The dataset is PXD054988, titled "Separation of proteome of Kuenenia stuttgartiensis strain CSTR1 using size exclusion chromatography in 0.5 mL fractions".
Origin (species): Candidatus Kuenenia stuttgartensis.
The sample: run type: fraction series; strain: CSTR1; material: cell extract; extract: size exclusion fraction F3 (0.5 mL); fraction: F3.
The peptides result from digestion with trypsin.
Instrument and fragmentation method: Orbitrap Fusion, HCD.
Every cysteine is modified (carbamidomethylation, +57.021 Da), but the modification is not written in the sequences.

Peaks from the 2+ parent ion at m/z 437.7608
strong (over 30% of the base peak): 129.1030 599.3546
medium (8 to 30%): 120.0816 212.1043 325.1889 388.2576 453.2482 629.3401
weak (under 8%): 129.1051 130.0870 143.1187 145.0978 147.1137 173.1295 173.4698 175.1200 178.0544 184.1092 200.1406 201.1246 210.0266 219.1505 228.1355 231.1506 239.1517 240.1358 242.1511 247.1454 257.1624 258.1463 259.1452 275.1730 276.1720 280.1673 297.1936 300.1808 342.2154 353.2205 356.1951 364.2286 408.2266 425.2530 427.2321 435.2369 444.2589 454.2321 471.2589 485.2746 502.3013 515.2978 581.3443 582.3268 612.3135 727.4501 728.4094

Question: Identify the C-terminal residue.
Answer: That is lysine (K).

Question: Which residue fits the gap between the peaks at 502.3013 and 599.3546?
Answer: Observed difference: 97.0533. Matching residue: proline (P). Residue mass: 97.0528.

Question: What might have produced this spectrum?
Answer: FKPNIQK (99%)

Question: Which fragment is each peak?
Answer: 147.1137 (y1), 275.1730 (y2), 388.2576 (y3), 502.3013 (y4), 599.3546 (y5), 300.1808 (y5++), 727.4501 (y6), 364.2286 (y6++), 276.1720 (b2), 728.4094 (b6), 129.1030 (y1-H2O), 130.0870 (y1-NH3), 257.1624 (y2-H2O), 258.1463 (y2-NH3), 485.2746 (y4-NH3), 582.3268 (y5-NH3), 259.1452 (b2-NH3), 356.1951 (b3-NH3), 325.1889 (int(PNI)), 453.2482 (int(PNIQ)), 120.0816 (immonium F)